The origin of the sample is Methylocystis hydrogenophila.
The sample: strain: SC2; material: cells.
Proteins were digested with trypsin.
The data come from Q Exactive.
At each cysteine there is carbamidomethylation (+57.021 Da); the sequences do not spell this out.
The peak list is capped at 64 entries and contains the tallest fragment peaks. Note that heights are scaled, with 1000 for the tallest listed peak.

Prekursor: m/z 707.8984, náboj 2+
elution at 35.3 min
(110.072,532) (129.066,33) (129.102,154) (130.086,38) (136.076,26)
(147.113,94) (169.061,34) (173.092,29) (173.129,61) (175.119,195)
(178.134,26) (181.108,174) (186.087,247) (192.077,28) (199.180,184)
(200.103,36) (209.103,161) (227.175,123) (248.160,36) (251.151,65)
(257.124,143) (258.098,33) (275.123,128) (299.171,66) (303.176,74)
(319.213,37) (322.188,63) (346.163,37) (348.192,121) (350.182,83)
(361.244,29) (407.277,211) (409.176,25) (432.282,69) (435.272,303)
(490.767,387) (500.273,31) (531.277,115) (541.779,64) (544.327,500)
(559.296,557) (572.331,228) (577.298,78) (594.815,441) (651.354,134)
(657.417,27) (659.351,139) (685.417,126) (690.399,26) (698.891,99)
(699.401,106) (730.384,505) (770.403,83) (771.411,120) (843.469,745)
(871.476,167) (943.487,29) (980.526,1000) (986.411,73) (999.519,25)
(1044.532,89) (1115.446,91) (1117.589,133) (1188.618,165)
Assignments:
ion	m/z
imm H	110.07
GA internal	129.07
y1	175.12
AH-28 internal	181.11
a2	199.18
AH internal	209.10
b2	227.18
HL internal	251.15
HH internal	275.12
QIG internal	299.17
y3	303.18
IAH internal	322.19
AHH internal	346.16
a4	407.28
b4	435.27
y9^2	490.77
b9^2	500.27
y5	544.33
y10^2	559.30
b5	572.33
y11^2	594.82
y12^2	651.35
a6	657.42
y6	659.35
b6	685.42
precursor-18^2	698.89
y7	730.38
y8	843.47
b8	871.48
y9	980.53
y10	1117.59
y11	1188.62
Best match: LIAHHLADQIGAR
Probability: 0.99
Calculated mass: 1413.7841 Da | Mass error: -1.3 ppm | Explained intensity: 77% | Bonds covered: 11 of 12 | From protein: Ribonuclease R (rnr, A0A3G8MCF2)